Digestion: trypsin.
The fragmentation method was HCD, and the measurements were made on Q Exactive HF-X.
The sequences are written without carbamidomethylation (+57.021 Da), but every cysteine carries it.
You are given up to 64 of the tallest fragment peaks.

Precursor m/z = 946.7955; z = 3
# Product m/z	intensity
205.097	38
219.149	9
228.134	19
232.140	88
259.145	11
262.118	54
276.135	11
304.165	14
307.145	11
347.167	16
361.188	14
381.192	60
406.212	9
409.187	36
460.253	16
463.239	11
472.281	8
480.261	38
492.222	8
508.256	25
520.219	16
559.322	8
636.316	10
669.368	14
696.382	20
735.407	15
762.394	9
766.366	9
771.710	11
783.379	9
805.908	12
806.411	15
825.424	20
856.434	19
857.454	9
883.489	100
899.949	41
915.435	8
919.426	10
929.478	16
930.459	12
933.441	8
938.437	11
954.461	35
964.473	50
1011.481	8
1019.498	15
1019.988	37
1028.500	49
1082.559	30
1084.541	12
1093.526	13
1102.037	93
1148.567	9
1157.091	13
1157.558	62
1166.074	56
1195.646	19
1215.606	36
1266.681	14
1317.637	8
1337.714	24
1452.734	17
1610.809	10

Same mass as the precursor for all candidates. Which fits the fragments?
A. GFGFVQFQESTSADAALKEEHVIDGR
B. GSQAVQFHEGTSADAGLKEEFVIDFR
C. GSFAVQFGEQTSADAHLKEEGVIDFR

Choose A, GFGFVQFQESTSADAALKEEHVIDGR.

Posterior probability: 0.99
Peak assignments:
205.097,b2
228.134,internal VQ
232.140,y2
262.118,b3
276.135,internal QF
304.165,internal GFV
347.167,y3
381.192,a4
409.187,b4
460.253,y4
480.261,a5
508.256,b5
559.322,y5
636.316,b6
669.368,y12 2+
696.382,y6
762.394,y14 2+
766.366,b7-NH3
783.379,b7
805.908,y15 2+
806.411,y15 2+ 13C
825.424,y7
856.434,y16 2+
899.949,y17 2+
954.461,y8
964.473,y18 2+
1019.498,y19-H2O 2+
1019.988,y19-NH3 2+
1028.500,y19 2+
1082.559,y9
1093.526,y20-NH3 2+
1102.037,y20 2+
1157.558,y21-NH3 2+
1166.074,y21 2+
1195.646,y10
1215.606,y22 2+
1266.681,y11
1317.637,y24 2+
1337.714,y12
1452.734,y13
1610.809,y15